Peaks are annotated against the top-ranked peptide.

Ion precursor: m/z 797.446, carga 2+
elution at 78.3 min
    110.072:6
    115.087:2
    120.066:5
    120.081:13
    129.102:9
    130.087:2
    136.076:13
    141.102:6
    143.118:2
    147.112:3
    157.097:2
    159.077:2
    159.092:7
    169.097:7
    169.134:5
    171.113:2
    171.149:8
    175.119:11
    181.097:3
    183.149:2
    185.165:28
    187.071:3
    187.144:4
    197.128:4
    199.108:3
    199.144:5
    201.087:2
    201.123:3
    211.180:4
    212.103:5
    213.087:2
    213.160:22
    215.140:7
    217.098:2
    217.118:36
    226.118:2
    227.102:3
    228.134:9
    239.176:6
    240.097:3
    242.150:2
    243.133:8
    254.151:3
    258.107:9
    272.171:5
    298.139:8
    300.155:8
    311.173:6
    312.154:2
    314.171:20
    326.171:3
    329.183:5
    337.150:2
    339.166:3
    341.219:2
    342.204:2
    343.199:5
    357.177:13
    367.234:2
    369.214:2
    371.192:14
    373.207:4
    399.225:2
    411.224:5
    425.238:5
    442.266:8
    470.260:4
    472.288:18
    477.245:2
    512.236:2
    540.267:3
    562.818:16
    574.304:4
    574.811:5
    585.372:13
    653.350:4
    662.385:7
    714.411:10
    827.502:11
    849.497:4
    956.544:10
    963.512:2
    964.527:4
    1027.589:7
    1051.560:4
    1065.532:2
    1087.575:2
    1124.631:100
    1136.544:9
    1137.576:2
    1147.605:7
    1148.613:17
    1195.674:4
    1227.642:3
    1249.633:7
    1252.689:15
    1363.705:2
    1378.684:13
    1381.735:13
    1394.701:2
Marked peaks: 175.119 y1 +R, 472.288 y4 +PLS, 585.372 y5 +L, 714.411 y6 +E, 827.502 y7 +L, 956.544 y8 +E, 1027.589 y9 +A, 1124.631 y10 +P, 562.818 y10++, 1195.674 y11 +A, 1252.689 y12 +G, 1381.735 y13 +E, 213.160 b2 +VL, 342.204 b3 +E, 399.225 b4 +G, 470.260 b5 +A, 1363.705 y13-H2O, 185.165 a2, 442.266 a5, 226.118 internal-GAP, 240.097 internal-EGA-H2O, 258.107 internal-EGA, 298.139 internal-PAE, 300.155 internal-LEG, 314.171 internal-AEL, 371.192 internal-LEGA, 411.224 internal-PAEL, 540.267 internal-PAELE, 653.350 internal-PAELEL
Proposed peptide: VLEGAPAELELPLSR - 99%
PTMs: none
Molecular formula: C71H120N18O23
Calculated mass: 1592.8774 Da
Cleavages seen: 11 of 14
Taxon: Myxococcus xanthus
Neutral mass: 1592.877 Da

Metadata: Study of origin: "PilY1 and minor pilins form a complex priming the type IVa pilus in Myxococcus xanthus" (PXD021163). The sample originates from Myxococcus xanthus DK 1622. The sample: strain: DK1622 derivative. Peptides were generated by digestion with trypsin. MS/MS acquired on Q Exactive.